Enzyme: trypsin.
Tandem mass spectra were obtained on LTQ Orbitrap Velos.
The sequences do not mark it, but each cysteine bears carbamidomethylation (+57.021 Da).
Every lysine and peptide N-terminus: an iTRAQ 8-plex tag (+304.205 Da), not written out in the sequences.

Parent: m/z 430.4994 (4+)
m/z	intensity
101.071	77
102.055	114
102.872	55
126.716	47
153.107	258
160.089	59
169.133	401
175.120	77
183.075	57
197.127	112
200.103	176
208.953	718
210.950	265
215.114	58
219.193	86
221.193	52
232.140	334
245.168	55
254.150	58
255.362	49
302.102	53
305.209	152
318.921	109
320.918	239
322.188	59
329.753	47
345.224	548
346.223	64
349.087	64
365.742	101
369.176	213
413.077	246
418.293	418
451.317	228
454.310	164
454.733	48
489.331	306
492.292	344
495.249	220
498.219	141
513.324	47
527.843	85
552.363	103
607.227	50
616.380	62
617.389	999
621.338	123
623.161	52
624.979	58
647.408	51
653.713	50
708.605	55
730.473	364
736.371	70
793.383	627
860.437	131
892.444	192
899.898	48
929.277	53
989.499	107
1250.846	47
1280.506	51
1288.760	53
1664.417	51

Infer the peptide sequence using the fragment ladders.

The precursor, m/z 430.4994 with charge state 4+, has neutral mass 1717.968 Da.

Start at 19.018 (water plus a proton) and follow the y series from the C-terminus:
y1 175.120: +156.102 = R
y2 232.140: +57.020 = G
y3 345.224: +113.084 = L/I
y4 492.292: +147.068 = F
y5 621.338: +129.046 = E
y6 736.371: +115.033 = D
y7 793.383: +57.012 = G
y8 892.444: +99.061 = V
y9 989.499: +97.055 = P
Beyond the last y ion, up to the whole peptide (MH+): 729.48 = a gap, left open

The b-ion series, read from the N-terminus, with a start of 1.007 (one proton):
b1 418.293: +417.286 = L/I with the terminal +304.21
b2 489.331: +71.038 = A
b3 617.389: +128.058 = Q
b4 730.473: +113.084 = L/I

Peptide match IAQIPVGDEFLGR; calc. mass 1717.967 Da. Caveat: nothing in these steps tells L from I.

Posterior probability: 99%
Fragment matches: immonium Q = 101.071; immonium E = 102.055; internal-PV-CO = 169.133; y1 = 175.120; internal-PV = 197.127; internal-AQ = 200.103; y2-NH3 = 215.114; y2 = 232.140; internal-PVG = 254.150; whole tag = 305.209; y3 = 345.224; internal-PVGD = 369.176; b1 = 418.293; b2 = 489.331; y4 = 492.292; y9²⁺ = 495.249; internal-PVGDE = 498.219; b3 = 617.389; y5 = 621.338; b4 = 730.473; y6 = 736.371; y7 = 793.383; y8 = 892.444; y9 = 989.499